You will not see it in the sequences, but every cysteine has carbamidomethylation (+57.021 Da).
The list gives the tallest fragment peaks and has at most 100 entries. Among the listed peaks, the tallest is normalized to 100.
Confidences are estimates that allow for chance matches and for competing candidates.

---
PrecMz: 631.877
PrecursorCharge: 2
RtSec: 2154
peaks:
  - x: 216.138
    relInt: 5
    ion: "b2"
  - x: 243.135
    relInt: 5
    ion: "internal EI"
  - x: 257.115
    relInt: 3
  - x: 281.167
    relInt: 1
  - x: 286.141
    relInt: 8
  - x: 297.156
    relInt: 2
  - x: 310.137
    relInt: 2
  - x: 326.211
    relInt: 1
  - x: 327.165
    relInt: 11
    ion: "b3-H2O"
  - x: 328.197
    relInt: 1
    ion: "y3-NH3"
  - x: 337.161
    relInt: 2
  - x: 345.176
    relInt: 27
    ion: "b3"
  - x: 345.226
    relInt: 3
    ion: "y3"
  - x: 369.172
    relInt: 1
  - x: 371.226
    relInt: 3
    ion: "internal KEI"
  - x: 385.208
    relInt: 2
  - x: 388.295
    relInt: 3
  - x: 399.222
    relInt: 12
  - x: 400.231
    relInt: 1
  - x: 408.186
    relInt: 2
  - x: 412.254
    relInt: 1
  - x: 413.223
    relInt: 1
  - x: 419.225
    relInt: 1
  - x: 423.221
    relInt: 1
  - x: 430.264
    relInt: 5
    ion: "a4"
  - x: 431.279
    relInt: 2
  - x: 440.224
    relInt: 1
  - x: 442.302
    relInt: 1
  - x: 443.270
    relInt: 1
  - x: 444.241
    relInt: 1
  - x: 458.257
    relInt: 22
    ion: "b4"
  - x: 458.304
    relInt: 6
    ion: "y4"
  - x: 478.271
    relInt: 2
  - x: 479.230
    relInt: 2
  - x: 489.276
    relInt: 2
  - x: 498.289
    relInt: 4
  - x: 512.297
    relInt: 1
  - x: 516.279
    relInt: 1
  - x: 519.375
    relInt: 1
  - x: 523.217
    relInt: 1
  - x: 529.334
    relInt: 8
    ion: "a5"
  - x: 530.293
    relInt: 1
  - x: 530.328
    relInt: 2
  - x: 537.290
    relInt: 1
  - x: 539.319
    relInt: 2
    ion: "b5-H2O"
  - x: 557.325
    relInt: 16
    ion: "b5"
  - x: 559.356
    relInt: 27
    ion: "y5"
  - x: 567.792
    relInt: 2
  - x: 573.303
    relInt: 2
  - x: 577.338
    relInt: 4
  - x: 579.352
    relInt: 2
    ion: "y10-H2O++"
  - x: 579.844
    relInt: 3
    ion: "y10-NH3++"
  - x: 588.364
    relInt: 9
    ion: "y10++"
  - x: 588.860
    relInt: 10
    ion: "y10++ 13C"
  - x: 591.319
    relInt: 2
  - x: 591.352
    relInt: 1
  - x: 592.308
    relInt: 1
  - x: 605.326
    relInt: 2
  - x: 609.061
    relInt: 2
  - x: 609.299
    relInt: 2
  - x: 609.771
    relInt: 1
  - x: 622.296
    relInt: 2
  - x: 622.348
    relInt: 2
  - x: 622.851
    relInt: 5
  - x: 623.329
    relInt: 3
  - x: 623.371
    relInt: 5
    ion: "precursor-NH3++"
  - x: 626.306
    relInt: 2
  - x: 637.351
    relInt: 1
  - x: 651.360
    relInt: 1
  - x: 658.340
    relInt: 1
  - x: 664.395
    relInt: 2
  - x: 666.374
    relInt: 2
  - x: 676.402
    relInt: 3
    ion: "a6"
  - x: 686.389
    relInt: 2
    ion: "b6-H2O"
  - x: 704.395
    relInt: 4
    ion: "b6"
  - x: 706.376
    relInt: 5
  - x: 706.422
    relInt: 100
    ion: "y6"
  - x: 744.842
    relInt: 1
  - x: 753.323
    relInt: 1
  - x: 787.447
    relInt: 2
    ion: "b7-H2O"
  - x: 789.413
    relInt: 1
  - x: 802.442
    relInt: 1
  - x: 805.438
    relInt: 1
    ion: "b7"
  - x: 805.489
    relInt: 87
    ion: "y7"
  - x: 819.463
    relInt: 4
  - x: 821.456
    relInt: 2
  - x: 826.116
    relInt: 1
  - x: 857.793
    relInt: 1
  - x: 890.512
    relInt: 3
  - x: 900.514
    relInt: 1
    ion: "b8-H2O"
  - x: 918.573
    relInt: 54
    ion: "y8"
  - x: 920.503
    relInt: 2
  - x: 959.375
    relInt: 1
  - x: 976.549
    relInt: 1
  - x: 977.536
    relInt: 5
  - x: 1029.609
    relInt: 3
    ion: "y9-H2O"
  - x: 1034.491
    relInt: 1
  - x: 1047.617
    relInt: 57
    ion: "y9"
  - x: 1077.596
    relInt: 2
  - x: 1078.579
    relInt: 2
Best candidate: SKEIVFTLIGR
Conf.: 99%
Alternative assignments: none close
Mods: none
Molecular formula: C58H99N15O16
Explained intensity: 76%
Bond coverage: 8 of 10
Precursor neutral mass: 1261.739 Da

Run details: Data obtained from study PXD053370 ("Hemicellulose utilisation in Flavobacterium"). Material from Flavobacterium sp. F52 was analysed. Recorded for this sample: strain: DSM2064 (UW101); material: whole cells; medium: minimal A medium with xyloglucan. The digest was prepared with trypsin. Mass spectrometer: Orbitrap Fusion.